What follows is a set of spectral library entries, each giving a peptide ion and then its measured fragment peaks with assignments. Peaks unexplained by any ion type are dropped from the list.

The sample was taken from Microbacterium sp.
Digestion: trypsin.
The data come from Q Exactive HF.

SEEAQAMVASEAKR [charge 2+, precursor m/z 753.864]
1) 175.118/0.219 y1
2) 183.076/0.041 int EA-H2O
3) 189.087/0.242 a2
4) 199.072/0.039 b2-H2O
5) 200.103/0.124 int AQ
6) 201.086/0.044 int EA
7) 217.081/0.591 b2
8) 311.134/0.062 int EAQ-H2O
9) 328.113/0.041 b3-H2O
10) 329.144/0.035 int EAQ
11) 330.129/0.042 int EEA
12) 346.124/0.370 b3
13) 374.250/0.122 y3
14) 399.149/0.055 b4-H2O
15) 417.160/0.247 b4
16) 503.292/0.038 y4
17) 590.323/0.266 y5
18) 616.258/0.131 b6
19) 661.362/0.574 y6
20) 760.428/0.565 y7
21) 891.469/0.835 y8
22) 962.506/1.000 y9
23) 1073.533/0.042 y10-NH3
24) 1090.557/0.386 y10
25) 1161.594/0.254 y11
26) 1290.640/0.158 y12
Confidence: very strong

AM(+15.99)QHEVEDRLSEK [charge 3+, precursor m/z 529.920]
1) 110.072/0.322 Imm-H
2) 129.102/1.000 y1-H2O
3) 130.086/0.796 y1-NH3
4) 147.113/0.951 y1
5) 155.081/0.580 b2-CH4SO
6) 219.080/0.297 b2
7) 316.691/0.200 y5²⁺
8) 374.204/0.189 y6²⁺
9) 621.312/0.269 y10²⁺
10) 975.513/0.171 y8
Confidence: very strong

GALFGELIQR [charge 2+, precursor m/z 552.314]
1) 86.097/1.000 Imm-L/I
2) 120.081/0.268 Imm-F
3) 175.119/0.067 y1
4) 242.149/0.189 b3
5) 416.264/0.138 y3
6) 529.342/0.129 y4
7) 715.411/0.659 y6
8) 862.482/0.478 y7
Confidence: very strong